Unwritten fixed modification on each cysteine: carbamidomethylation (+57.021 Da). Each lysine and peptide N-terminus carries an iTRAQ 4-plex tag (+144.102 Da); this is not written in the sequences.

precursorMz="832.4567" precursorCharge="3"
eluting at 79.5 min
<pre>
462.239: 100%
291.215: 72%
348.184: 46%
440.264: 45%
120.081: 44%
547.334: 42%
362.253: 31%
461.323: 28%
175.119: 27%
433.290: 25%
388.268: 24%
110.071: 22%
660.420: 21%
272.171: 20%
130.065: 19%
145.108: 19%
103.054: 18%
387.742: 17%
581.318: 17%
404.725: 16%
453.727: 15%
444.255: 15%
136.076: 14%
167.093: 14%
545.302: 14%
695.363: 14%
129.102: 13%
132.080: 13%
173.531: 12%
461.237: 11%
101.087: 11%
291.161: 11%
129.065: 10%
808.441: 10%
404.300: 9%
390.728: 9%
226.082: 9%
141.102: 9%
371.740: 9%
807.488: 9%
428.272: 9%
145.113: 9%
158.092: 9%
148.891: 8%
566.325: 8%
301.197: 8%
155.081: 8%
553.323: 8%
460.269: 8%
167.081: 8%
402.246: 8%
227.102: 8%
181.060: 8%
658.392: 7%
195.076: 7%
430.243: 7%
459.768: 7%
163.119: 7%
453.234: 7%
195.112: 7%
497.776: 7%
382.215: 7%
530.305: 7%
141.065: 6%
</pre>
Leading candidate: KAGTQIENIEEDFRDGLK
P(correct): 90%
Close rivals: -
PTMs: only the fixed ones | Formula: C100[13C]9H179N28[15N]3O35 | Monoisotopic mass: 2494.3393 Da | Backbone bonds with an ion: 6 of 17 | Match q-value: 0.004 | Species: Homo sapiens | Order taken from the database: K1-Q5, I6-E11, F13-D15
Ions assigned:
- 291.215: y1
- 404.300: y2
- 461.323: y3
- 440.264: y6²⁺
- 497.776: y7²⁺
- 387.742: b5²⁺
- 120.081: immonium F

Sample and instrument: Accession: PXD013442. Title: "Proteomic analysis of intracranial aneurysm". Species of origin: Homo sapiens. Conditions of this sample: material: brain vessel tissue; groups in itraq mix: control and three intracranial aneurysm subgroups (pooled). Enzyme: trypsin. Run on LTQ Orbitrap, fragmented with HCD.